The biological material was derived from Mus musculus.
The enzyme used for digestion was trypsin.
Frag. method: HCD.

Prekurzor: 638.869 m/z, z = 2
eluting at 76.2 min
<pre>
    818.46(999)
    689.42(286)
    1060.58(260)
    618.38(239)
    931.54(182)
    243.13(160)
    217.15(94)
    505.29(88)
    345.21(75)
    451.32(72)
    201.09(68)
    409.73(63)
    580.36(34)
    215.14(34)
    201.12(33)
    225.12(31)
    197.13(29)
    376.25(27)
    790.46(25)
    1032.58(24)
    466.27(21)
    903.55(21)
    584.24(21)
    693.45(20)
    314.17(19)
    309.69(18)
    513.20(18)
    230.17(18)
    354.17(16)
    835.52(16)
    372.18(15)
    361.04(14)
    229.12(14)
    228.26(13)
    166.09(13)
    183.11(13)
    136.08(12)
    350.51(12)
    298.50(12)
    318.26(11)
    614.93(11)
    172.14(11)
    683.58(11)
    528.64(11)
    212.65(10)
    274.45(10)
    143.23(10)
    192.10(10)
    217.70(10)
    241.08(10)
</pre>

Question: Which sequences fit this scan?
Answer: (+304.21)-AELAELEVV (prob. 99%)

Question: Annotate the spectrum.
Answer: 201.09 int(AE), 201.12 int(EV-CO), 215.14 int(EL-CO), 217.15 y2, 225.12 int(EL-H2O), 229.12 int(EV), 243.13 int(EL), 314.17 int(ELA), 354.17 int(ELE-H2O), 372.18 int(ELE), 376.25 b1, 505.29 b2, 618.38 b3, 689.42 b4, 790.46 a5, 818.46 b5, 903.55 a6, 931.54 b6, 1032.58 a7, 1060.58 b7

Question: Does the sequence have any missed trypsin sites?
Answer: Missed cleavages: none.

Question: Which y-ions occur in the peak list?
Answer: y2.

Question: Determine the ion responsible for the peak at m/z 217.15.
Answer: Ion: y2. m/z: 217.15. Corresponds to the last 2 residues (VV), charge 1+.